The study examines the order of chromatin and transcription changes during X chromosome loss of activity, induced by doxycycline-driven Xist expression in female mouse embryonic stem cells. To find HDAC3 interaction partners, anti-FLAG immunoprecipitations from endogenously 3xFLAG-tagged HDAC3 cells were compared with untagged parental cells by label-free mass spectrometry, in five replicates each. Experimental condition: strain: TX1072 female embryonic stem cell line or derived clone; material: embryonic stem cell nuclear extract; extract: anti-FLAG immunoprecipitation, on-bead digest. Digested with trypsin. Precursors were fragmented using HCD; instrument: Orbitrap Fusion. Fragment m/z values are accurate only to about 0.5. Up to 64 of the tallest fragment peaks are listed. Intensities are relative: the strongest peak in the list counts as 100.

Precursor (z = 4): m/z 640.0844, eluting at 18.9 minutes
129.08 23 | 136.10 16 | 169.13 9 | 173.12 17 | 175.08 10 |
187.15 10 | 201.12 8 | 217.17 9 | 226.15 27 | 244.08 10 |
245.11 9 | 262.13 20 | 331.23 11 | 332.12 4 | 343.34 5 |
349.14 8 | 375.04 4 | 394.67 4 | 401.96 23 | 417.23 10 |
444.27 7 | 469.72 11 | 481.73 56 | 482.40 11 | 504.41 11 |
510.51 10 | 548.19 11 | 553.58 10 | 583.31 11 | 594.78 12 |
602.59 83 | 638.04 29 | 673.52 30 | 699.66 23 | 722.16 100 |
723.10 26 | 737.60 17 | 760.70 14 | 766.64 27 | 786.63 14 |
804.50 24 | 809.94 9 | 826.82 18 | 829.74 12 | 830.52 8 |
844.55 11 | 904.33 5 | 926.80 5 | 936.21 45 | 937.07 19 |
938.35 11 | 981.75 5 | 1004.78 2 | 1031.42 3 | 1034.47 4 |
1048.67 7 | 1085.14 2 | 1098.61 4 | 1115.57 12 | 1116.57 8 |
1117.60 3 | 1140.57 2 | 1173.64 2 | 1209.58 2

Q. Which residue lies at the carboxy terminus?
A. Arginine (R)

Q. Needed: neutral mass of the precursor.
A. 2556.308 Da; that is (m/z − 1.00728) times 4.

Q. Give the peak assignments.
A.
y1+	175.08
y9++	504.41
y11++	602.59
y12++	638.04
y13++	673.52
y14++	722.16
y14+++	481.73
y15++	786.63
y18++	936.21
y20++	1048.67
y20+++	699.66
b10+	1115.57
b4-H2O+	444.27
b10-NH3+	1098.61
b2-H2O+ or y2-H2O+	244.08
y2+ or b2+	262.13
b3-H2O+ or y3-H2O+	331.23
b16++ or y23+++	804.50
Imm-Y	136.10
b10+ M+1	1116.57

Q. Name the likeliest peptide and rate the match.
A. FNSLPKPDSEPAAPVGYKRPGSSR
Confidence in the match: near certain

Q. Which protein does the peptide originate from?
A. Pleckstrin homology domain-containing family G member 3 (Plekhg3, Q4VAC9), residues 878 to 901.

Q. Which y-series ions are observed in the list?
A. y1, y9, y11, y12, y13, y14, y15, y18 and y20.